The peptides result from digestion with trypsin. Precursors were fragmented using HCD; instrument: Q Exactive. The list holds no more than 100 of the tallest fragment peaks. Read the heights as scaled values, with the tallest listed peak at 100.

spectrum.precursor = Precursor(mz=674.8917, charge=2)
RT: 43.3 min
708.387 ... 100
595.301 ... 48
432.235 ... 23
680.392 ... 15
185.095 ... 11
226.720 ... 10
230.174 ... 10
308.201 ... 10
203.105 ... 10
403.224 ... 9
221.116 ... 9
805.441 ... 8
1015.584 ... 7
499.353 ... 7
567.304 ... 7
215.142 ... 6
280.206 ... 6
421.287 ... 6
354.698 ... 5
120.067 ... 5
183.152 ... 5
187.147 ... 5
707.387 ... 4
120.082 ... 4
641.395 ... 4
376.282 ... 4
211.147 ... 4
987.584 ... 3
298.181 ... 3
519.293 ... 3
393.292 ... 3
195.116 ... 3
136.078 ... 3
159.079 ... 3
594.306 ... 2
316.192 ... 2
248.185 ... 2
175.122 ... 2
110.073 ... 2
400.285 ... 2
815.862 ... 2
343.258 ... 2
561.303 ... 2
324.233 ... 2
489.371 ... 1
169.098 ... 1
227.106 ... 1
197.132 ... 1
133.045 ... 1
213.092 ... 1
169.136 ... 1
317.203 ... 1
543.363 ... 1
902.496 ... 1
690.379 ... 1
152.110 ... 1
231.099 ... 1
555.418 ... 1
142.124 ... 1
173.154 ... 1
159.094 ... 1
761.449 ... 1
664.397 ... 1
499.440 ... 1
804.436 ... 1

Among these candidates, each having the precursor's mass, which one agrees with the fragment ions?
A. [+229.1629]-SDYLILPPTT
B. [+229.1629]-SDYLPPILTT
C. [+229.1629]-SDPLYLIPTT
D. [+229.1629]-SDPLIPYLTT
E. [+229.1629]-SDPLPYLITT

Answer: B
Looking at matched b and y ions, we get 7 for A, 10 for B, 6 for C, 7 for D and 7 for E.

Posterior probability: 0.99
Fragment matches: y1 120.067, y2 221.116, y6 641.395, b1 317.203, b2 432.235, b3 595.301, b4 708.387, b5 805.441, b6 902.496, b7 1015.584, y2-H2O 203.105, y3-H2O 316.192, b4-H2O 690.379, a3 567.304, a4 680.392, a7 987.584, int(LP-CO) 183.152, int(LT-CO) 187.147, int(PP) 195.116, int(LT-H2O) 197.132, int(LP) 211.147, int(LT) 215.142, int(LPP) 308.201, int(PIL) 324.233, int(LPPI) 421.287, imm Y 136.078, intact tag 230.174